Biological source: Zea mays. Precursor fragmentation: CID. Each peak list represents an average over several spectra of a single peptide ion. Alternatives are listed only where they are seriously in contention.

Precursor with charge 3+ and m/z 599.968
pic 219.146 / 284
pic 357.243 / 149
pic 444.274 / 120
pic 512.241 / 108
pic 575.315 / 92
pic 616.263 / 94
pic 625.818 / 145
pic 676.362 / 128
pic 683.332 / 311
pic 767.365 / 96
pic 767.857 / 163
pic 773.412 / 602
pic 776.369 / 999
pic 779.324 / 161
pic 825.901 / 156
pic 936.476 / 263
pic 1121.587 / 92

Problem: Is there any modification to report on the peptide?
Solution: The answer is no.

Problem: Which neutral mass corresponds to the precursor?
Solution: Computed: 1796.882 Da. Method: (m/z − 1.00728) × 3.

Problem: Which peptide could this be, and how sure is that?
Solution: FVWDEGKYPTMSPLK
How sure: 99%

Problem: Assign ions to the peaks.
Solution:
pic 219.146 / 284 a2
pic 357.243 / 149 y3
pic 444.274 / 120 y4
pic 512.241 / 108 n/a
pic 575.315 / 92 y5
pic 616.263 / 94 n/a
pic 625.818 / 145 y11^2
pic 676.362 / 128 y6
pic 683.332 / 311 y12^2
pic 767.365 / 96 y13-H2O^2
pic 767.857 / 163 y13-NH3^2
pic 773.412 / 602 y7
pic 776.369 / 999 y13^2
pic 779.324 / 161 n/a
pic 825.901 / 156 y14^2
pic 936.476 / 263 y8
pic 1121.587 / 92 y10

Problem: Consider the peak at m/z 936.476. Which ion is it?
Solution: The ion at m/z 936.476 is y8, corresponding to the last 8 residues (YPTMSPLK), charge 1+.

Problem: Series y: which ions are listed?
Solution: y3, y4, y5, y6, y7, y8, y10, y11, y12, y13 and y14.